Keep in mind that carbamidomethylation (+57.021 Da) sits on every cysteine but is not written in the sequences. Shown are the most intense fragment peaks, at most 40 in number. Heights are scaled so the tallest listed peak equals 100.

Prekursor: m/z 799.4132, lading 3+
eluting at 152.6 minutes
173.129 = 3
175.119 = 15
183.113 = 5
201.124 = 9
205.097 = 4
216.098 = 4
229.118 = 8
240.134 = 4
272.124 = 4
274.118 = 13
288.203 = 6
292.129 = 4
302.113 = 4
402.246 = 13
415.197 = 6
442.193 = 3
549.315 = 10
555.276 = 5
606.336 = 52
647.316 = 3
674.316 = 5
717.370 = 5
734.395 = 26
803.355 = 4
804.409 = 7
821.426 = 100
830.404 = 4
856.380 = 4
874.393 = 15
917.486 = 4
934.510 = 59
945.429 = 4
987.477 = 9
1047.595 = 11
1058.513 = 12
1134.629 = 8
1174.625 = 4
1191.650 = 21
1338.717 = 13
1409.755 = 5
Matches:
#1 LDWSTAEALAFGSLLSQGFNIR - 99%
Monoisotopic mass: 2395.2172 Da | Intensity explained: 92% | Backbone bonds with an ion: 18 of 21 | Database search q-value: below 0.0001 | Precursor neutral mass: 2395.218 Da | Residues the ladder does not order: L1-D2, S4-A6
Peak identities:
175.119,y1
288.203,y2
402.246,y3
549.315,y4
606.336,y5
734.395,y6
821.426,y7
934.510,y8
1047.595,y9
1134.629,y10
1191.650,y11
1338.717,y12
1409.755,y13
229.118,b2
415.197,b3
674.316,b6
803.355,b7
874.393,b8
987.477,b9
1058.513,b10
717.370,y6-NH3
917.486,y8-NH3
1174.625,y11-NH3
856.380,b8-H2O
201.124,a2
205.097,int FG
216.098,int SQ
272.124,int AEA
274.118,int WS
292.129,int FGS
302.113,int DW

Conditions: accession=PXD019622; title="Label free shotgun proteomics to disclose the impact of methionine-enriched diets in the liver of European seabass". Origin (species): Dicentrarchus labrax. Recorded for this sample: material: liver; time: 85 days of feeding. The protease used was trypsin. The data come from Q Exactive.